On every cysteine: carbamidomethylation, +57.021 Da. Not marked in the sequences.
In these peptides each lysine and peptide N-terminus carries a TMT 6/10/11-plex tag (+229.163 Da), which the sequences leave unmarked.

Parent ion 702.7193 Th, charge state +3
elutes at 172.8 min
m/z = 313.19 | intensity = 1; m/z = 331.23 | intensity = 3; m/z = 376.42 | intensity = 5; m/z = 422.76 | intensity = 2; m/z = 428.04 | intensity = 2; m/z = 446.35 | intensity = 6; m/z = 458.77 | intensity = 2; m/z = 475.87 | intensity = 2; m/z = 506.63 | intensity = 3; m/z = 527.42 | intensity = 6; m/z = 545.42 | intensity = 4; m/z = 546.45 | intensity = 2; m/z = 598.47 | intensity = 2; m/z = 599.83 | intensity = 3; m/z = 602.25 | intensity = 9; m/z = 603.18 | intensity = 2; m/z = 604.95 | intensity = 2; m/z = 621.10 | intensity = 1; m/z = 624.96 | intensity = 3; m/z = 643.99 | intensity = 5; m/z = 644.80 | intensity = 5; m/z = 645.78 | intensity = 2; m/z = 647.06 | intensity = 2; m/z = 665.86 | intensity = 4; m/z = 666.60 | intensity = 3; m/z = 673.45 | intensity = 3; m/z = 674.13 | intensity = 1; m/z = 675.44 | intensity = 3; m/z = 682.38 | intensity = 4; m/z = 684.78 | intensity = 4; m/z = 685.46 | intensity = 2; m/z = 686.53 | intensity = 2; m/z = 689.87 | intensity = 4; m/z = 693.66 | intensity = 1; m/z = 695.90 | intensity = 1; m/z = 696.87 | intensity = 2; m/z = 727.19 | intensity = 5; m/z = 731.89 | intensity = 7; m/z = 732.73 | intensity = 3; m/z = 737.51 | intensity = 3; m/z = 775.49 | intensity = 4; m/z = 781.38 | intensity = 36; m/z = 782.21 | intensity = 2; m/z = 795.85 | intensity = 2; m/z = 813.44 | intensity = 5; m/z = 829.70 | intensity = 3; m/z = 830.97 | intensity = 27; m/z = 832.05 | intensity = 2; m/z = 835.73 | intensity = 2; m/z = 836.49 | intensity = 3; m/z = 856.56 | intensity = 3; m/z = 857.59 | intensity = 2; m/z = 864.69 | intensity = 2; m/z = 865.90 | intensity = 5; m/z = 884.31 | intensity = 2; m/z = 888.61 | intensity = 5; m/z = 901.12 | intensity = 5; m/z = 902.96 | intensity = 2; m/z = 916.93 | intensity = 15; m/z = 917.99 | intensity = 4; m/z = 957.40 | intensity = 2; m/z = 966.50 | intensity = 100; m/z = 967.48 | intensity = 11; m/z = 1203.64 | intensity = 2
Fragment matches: y3 (331.23) | y4 (446.35) | y5-H2O (527.42) | y5 (545.42) | y5 isotope (546.45) | b9²⁺ (602.25) | b10²⁺ (666.60) | y7 (775.49) | b12²⁺ (781.38) | b13²⁺ (830.97) | b14²⁺ (888.61) | b15²⁺ (916.93) | b16²⁺ (966.50) | b9 (1203.64)
Match: LGFSEVELVQMVVDGVR (0.90)
Mods: only the fixed ones
Calculated monoisotopic mass: 2105.1394 Da
Precursor mass error: -1.6 ppm
From protein: creatine kinase (CKB, A0A671XBF3)
Residues: 348-364
Protein's organism: Sparus aurata

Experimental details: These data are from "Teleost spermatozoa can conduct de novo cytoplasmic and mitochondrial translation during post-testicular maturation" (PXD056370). Origin (species): Sparus aurata. Enzyme used for proteolysis: trypsin. How were the ions fragmented? By CID. Expect fragment mass errors of up to 0.5 m/z.